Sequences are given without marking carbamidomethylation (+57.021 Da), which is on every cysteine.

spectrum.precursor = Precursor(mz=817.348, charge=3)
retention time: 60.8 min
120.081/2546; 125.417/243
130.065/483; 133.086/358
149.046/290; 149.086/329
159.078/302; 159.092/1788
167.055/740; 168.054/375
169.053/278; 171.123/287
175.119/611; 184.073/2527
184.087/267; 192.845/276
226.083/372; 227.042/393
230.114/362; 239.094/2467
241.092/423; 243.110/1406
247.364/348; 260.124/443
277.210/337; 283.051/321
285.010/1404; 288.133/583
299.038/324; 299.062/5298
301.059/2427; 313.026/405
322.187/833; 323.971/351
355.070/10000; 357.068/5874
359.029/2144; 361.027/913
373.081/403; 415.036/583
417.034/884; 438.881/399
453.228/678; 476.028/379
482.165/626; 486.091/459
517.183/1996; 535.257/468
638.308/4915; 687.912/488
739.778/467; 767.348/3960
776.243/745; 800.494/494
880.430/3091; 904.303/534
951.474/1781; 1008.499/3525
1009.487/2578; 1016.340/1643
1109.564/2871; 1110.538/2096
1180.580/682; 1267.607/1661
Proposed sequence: QGQ[+0.9840]CGSCWAFSATGALEGQMFR 45%; or Q[+0.9840]GQCGSCWAFSATGALEGQMFR 35%; or QGQCGSCWAFSATGALEGQMFR at M+1 5%
Protein: Procathepsin L (CTSL, P07711); Species: Homo sapiens
Assignments under the best match: 638.308 = y5 | 767.348 = y6 | 1008.499 = y9 | 880.430 = y7 | 120.081 = imm. F | 159.092 = imm. W | 951.474 = y8 | 1267.607 = y12 | 322.187 = y2 | 1180.580 = y11 | 453.228 = y3 | 175.119 = y1 | 260.124 = int. SAT | 230.114 = int. ATG

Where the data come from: The sample under study is from Homo sapiens. MS/MS fragmentation: HCD.